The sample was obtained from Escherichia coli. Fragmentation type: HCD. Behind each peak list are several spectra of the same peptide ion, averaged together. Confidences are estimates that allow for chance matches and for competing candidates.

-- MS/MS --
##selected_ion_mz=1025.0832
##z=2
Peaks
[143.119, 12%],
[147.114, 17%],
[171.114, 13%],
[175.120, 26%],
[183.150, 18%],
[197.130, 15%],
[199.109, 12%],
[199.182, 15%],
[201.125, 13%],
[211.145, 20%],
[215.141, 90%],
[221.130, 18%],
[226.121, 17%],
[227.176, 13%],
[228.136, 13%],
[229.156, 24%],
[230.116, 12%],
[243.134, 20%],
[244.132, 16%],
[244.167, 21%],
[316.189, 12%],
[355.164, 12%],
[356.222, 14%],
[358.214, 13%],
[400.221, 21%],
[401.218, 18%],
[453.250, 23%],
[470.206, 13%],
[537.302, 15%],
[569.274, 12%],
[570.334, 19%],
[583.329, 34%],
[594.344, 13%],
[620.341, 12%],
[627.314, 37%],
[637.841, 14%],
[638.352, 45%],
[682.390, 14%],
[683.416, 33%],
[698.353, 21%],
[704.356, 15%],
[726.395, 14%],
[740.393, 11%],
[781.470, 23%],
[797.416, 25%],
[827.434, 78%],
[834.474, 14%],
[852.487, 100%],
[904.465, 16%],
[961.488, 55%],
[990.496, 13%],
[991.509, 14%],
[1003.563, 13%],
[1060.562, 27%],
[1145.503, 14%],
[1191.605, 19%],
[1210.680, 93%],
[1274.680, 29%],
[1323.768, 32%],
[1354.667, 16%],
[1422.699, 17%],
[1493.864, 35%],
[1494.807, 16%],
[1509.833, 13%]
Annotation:
- 147.114: y1
- 244.167: y2
- 358.214: y3
- 400.221: b3
- 1210.680: y11
- 1323.768: y12
- 1493.864: y14
Likeliest peptide: LK(carb)DGVGLLPTVLDVVENPK
Confidence: weak
Not ruled out: (carb)-LKDGVGLLPTVLDVVENPK, very weak
Protein: D-methionine-binding lipoprotein MetQ (metQ, P28635) | Protein positions: 157-175